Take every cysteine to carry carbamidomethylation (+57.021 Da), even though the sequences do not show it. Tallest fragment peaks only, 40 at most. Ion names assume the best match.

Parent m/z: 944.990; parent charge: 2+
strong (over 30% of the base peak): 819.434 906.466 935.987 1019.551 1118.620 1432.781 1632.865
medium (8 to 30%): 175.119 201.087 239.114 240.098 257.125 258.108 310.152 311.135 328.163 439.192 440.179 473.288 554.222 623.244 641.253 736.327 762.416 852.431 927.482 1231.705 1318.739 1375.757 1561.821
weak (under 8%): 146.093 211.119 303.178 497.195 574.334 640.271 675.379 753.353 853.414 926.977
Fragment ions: 175.119 y1 | 201.087 internal-AE | 239.114 b2-H2O | 240.098 b2-NH3 | 257.125 b2 | 258.108 internal-AEG | 303.178 y2 | 310.152 b3-H2O | 311.135 b3-NH3 | 328.163 b3 | 439.192 b4-H2O | 440.179 b4-NH3 | 473.288 y4 | 554.222 b6-NH3 | 574.334 y5 | 640.271 b7-H2O | 641.253 b7-NH3 | 675.379 y6 | 753.353 b8-H2O | 762.416 y7 | 819.434 y8 | 852.431 b9-H2O | 853.414 b9-NH3 | 906.466 y9 | 935.987 precursor-H2O 2+ | 1019.551 y10 | 1118.620 y11 | 1231.705 y12 | 1318.739 y13 | 1375.757 y14 | 1432.781 y15 | 1561.821 y16 | 1632.865 y17
Match: QQAEGGSIVISGSTTGLQR
Posterior probability: 0.99
Mods: none
Calculated monoisotopic mass: 1887.9650 Da
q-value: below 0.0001
Measured neutral mass: 1887.965 Da

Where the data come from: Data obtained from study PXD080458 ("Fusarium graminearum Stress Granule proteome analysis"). Sample species: Fusarium graminearum. The sample: extract: stress granule-enriched fraction. The proteins underwent trypsin digestion. What were the spectra measured on? Q Exactive.